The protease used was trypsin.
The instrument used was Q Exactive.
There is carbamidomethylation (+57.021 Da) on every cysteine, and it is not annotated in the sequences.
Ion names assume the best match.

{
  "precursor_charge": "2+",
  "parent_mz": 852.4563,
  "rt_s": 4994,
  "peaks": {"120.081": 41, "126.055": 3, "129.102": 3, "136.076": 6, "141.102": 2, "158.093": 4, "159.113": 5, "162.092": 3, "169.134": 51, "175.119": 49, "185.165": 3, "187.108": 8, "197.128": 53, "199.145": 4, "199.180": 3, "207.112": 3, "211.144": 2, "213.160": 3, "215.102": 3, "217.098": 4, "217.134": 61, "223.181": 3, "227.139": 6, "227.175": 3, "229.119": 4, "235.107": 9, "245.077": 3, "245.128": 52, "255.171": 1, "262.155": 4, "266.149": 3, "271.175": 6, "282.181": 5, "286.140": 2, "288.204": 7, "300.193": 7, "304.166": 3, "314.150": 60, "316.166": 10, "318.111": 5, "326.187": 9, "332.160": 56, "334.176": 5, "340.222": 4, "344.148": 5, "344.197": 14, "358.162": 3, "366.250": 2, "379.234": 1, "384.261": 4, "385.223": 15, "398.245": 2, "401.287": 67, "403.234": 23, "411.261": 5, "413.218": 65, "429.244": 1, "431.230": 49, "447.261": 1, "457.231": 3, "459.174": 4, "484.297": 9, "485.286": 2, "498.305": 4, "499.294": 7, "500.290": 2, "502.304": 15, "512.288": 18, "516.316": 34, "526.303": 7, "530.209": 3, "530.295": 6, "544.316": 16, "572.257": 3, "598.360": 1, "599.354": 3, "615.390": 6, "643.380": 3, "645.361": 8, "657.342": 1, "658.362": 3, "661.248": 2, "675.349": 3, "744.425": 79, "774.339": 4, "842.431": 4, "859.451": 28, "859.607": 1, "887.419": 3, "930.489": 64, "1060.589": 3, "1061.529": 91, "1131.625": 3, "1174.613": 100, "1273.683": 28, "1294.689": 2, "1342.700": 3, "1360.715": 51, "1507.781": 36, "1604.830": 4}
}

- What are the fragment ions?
  imm F	120.081
y1-NH3	158.093
SV-CO internal	159.113
a2	169.134
y1	175.119
VL-CO internal	185.165
SV internal	187.108
b2	197.128
LI-CO internal	199.180
FS-CO internal	207.112
VL internal	213.160
DV internal	215.102
FS-H2O internal	217.098
PF-CO internal	217.134
LI internal	227.175
VE internal	229.119
FS internal	235.107
ED internal	245.077
PF internal	245.128
y2-NH3	271.175
SVL-H2O internal	282.181
ADV internal	286.140
y2	288.204
SVL internal	300.193
PFS-H2O internal	314.150
FSV-H2O internal	316.166
MAD internal	318.111
b3-H2O	326.187
PFS internal	332.160
FSV internal	334.176
DVE internal	344.148
b3	344.197
EDL internal	358.162
y3-NH3	384.261
y3	401.287
a4	403.234
b4-H2O	413.218
b4	431.230
FSVL internal	447.261
y8-NH3++	457.231
DVED internal	459.174
y4-H2O	498.305
a5	502.304
b5-H2O	512.288
y4	516.316
b5	530.295
PFSVL internal	544.316
a6	615.390
b6	643.380
y5	645.361
PFSVLM internal	675.349
y6	744.425
y7-NH3	842.431
y7	859.451
y8	930.489
y9	1061.529
y10	1174.613
y11	1273.683
y12-H2O	1342.700
y12	1360.715
y13	1507.781
y14	1604.830

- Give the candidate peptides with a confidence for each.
  #1 VPFSVLMADVEDLIR [high, 99%]

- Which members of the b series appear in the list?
  b2, b3, b4, b5 and b6.

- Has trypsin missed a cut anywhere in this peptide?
  Missed sites: 0.

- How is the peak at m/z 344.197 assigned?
  The ion at m/z 344.197 is b3, corresponding to the first 3 residues (VPF), charge 1+.